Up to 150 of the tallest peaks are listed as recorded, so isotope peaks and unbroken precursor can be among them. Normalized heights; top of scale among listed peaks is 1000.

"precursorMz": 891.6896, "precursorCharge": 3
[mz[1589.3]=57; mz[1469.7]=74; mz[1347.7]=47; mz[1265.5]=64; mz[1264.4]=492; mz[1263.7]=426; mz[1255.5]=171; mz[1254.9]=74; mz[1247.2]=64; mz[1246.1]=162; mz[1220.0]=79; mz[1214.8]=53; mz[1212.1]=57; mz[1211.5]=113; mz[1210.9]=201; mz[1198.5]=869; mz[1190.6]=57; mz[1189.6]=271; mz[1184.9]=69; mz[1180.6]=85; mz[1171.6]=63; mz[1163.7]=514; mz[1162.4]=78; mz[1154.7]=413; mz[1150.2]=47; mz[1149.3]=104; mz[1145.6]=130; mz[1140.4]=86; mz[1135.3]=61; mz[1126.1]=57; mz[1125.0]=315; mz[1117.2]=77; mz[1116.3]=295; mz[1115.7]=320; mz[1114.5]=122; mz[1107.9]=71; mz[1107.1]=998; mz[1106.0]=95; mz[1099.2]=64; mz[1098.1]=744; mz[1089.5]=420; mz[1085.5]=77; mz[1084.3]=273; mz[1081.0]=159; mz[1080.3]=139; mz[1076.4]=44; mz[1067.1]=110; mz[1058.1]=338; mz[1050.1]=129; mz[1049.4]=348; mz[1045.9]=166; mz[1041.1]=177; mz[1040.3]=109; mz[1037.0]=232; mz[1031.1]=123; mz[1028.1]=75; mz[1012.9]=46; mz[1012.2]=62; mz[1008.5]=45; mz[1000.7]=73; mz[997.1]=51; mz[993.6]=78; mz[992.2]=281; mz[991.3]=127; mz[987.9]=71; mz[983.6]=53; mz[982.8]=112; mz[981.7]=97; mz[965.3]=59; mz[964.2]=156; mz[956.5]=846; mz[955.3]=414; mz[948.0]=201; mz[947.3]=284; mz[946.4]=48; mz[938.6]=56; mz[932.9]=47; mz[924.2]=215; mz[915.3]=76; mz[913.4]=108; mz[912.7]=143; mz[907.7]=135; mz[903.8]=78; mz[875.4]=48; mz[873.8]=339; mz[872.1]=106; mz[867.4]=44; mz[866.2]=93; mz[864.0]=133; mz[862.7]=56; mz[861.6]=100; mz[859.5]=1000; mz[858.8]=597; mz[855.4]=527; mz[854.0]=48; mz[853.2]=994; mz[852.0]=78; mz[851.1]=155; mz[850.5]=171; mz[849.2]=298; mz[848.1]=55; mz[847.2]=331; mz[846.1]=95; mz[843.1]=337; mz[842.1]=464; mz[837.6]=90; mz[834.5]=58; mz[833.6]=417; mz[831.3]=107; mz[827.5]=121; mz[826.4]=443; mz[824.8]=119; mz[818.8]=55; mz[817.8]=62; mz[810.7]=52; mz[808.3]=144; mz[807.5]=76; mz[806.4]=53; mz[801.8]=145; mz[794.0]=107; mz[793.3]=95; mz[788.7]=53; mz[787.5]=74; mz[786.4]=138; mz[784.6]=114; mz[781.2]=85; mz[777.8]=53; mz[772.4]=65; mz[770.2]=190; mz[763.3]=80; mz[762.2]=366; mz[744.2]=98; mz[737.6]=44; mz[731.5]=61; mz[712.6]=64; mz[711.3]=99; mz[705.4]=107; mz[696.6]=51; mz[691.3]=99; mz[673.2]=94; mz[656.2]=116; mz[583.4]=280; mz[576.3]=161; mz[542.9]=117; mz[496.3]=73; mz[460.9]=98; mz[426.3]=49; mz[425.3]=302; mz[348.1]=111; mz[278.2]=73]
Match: SFLLDDASDGNES[+79.9663]GTEEDQSAFMK
Match confidence: very likely, 90%
Could also be: SFLLDDASDGNESGT[+79.9663]EEDQSAFMK (long shot, 5%)
Mods: phosphorylation on S13; Calculated mass: 2672.0473 Da; Share of listed intensity explained: 49%; Cleavages seen: 19 of 23; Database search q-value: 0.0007
Annotation (top candidate):
y2	278.2
b3	348.1
y3	425.3
y3 isotope	426.3
y4	496.3
y9++	542.9
b5	576.3
y5	583.4
y12-H3PO4++	656.2
b6-H2O	673.2
b6	691.3
y12++	705.4
y6	711.3
b7	762.2
b7 isotope	763.3
y13++	770.2
y14-H3PO4++	777.8
b15-H2O++	786.4
y15-H3PO4++	806.4
y7-H2O	808.3
b16-H3PO4++	810.7
y7	826.4
y7 isotope	827.5
b8-H2O	831.3
b8	849.2
y15++	855.4
precursor-H3PO4+++	858.8
y16-H3PO4++	864.0
b17-H3PO4++	875.4
y16++	912.7
b17++	924.2
b18-H3PO4++	932.9
b9-H2O	946.4
y8	955.3
y17++	956.5
b9	964.2
b9 isotope	965.3
b18++	981.7
y18++	992.2
b19-H2O++	1037.0
b20-H3PO4++ or y19-H2O++	1040.3
b19++	1045.9
y19++	1049.4
y20-H3PO4++	1058.1
y9	1084.3
y9 isotope	1085.5
b20++	1089.5
y20++	1107.1
y21-H3PO4++	1114.5
b21++	1125.0
b11	1135.3
b22-H3PO4++	1149.3
y21++	1163.7
b22-H2O++	1189.6
b22++	1198.5
y22++	1220.0
b23++	1263.7

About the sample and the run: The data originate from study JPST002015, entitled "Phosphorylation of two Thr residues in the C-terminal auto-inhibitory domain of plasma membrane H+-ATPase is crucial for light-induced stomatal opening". The sample was sourced from Arabidopsis thaliana. Experimental condition: material: guard cell protoplasts; extract: phosphopeptides (HAMMOC enrichment). Protease for the digest: trypsin. Source instrument: LTQ Orbitrap. Fragment tolerance: 0.5 m/z.